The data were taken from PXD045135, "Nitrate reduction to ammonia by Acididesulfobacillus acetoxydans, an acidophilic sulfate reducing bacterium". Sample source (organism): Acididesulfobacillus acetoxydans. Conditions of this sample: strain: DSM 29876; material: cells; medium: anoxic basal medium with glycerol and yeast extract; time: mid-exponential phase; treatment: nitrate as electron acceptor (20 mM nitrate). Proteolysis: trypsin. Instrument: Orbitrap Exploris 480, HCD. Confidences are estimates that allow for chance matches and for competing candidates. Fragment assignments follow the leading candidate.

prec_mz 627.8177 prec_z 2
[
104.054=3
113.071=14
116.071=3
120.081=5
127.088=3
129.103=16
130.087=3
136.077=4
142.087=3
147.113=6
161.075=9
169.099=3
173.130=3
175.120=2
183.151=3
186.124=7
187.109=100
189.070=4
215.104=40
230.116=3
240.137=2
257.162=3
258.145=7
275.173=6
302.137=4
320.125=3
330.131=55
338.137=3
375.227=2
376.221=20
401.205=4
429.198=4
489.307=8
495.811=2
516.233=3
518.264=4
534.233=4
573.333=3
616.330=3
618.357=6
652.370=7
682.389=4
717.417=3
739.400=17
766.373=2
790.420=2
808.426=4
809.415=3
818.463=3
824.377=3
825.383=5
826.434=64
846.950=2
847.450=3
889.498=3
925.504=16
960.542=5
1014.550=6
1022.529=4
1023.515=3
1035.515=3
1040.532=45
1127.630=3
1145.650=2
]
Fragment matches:
y1: 147.113
y2: 275.173
y3: 376.221
y4: 489.307
y5: 652.370
y6: 739.400
y7: 826.434
y8: 925.504
y9: 1040.532
b2: 215.104
b3: 330.131
b4: 429.198
b5: 516.233
y1-H2O: 129.103
y1-NH3: 130.087
y2-H2O: 257.162
y2-NH3: 258.145
y7-H2O: 808.426
y7-NH3: 809.415
y9-H2O: 1022.529
a2: 187.109
a3: 302.137
a4: 401.205
int TQ: 230.116
int SSY-H2O: 320.125
int SSY: 338.137
immonium Y: 136.077
Call: DVDVSSYLTQK (prob. 0.99)
Mods: none; Monoisotopic mass: 1253.6139 Da; Intensity explained: 76%; Bond coverage: 9 of 10; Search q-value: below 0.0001; Protein: Inosine-5'-monophosphate dehydrogenase (guaB, A0A8S0VY11); Protein positions: 28-38; Taxon: Acididesulfobacillus acetoxydans
Probably mixed in: GMDDVFAGKAATVSGVVEK, charge 3, m/z 627.66; its peaks: b2 189.070, y3 375.227, y7 717.417, y8 818.463, y9 889.498, y10 960.542, y12 1145.650